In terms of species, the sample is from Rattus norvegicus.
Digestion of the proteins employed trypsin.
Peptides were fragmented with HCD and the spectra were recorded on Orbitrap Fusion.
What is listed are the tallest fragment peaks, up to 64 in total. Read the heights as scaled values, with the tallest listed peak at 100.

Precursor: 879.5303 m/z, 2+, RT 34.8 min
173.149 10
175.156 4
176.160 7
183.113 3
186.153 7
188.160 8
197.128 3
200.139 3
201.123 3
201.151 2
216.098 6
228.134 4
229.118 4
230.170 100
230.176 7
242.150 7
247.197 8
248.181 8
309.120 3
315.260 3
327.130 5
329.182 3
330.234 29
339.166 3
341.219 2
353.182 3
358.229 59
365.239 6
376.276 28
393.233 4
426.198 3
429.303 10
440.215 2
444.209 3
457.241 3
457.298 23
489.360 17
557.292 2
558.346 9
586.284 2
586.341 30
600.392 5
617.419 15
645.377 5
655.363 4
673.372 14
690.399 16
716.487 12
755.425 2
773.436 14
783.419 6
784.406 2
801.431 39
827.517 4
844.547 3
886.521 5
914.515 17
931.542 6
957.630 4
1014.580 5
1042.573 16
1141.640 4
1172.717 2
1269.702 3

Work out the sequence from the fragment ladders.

Precursor record: m/z 879.5303 | charge 2+ | neutral mass 1757.046 Da.

With water plus a proton (19.018) as the starting point, the y ladder from the C-terminus reads:
y1 376.276: +357.258 = K(+229.16)
y2 489.360: +113.084 = L/I
y3 617.419: +128.059 = Q
y4 716.487: +99.068 = V
y5 844.547: +128.060 = Q
y6 957.630: +113.083 = L/I
y8 1172.717: +215.087 = tentatively N + T, or Q + S, order unknown
Delta (MH+ - last y): 585.34 = an open gap

b series from the N-terminal end, starting value H+ (1.007):
b1 358.229: +357.222 = Q with the terminal +229.16
b2 457.298: +99.069 = V
b3 586.341: +129.043 = E
b4 673.372: +87.031 = S
b5 801.431: +128.059 = Q
b6 914.515: +113.084 = L/I
b7 1042.573: +128.058 = Q
b8 1141.640: +99.067 = V
b9 1269.702: +128.062 = Q
Delta mass, final b ion to full peptide (MH+ minus water): 470.34 = tentatively K(+229.16) + L/I, order unknown

[TMT6plex]-QVESQLQVQLK[TMT6plex], calculated mass 1757.045 Da, is the peptide that was matched. Note that the steps do not separate L from I.

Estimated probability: 99%
Ions assigned:
- internal QV-CO, 200.14
- internal VE-CO, 201.12
- internal SQ, 216.10
- internal QV, 228.13
- internal VE, 229.12
- tag ion, 230.17
- internal QL, 242.15
- internal SQL, 329.18
- a1, 330.23
- internal LQV, 341.22
- b1, 358.23
- y1, 376.28
- a2, 429.30
- internal VESQ, 444.21
- internal SQLQ, 457.24
- b2, 457.30
- y2, 489.36
- a3, 558.35
- b3, 586.34
- y3-NH3, 600.39
- y3, 617.42
- a4, 645.38
- b4-H2O, 655.36
- b4, 673.37
- y4, 716.49
- a5, 773.44
- b5-H2O, 783.42
- b5-NH3, 784.41
- b5, 801.43
- y5-NH3, 827.52
- y5, 844.55
- a6, 886.52
- b6, 914.52
- y6, 957.63
- a7, 1014.58
- b7, 1042.57
- b8, 1141.64
- y8, 1172.72
- b9, 1269.70